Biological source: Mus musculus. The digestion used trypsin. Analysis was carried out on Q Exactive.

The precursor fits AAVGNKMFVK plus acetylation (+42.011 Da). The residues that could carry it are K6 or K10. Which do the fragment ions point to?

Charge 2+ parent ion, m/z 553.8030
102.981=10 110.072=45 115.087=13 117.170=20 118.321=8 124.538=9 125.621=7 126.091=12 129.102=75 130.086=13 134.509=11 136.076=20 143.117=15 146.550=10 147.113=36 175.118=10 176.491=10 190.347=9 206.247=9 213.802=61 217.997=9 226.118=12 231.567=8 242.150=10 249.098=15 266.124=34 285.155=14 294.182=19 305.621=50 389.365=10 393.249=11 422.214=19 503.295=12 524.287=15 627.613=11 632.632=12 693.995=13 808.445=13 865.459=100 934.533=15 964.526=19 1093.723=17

ion(s): y1 at 147.113 and y3 at 393.249 | fits: K6 | does not fit: K10. Modification site K6, peptide AAVGNK(+42.01)MFVK.

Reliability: near certain, 99%
Marked peaks: 115.087: a2; 126.091: immonium K(ac)-NH3; 129.102: y1-H2O; 130.086: y1-NH3; 143.117: immonium K(ac); 147.113: y1; 242.150: b3; 393.249: y3; 422.214: b8-H2O 2+; 524.287: y4; 808.445: y6; 865.459: y7; 964.526: y8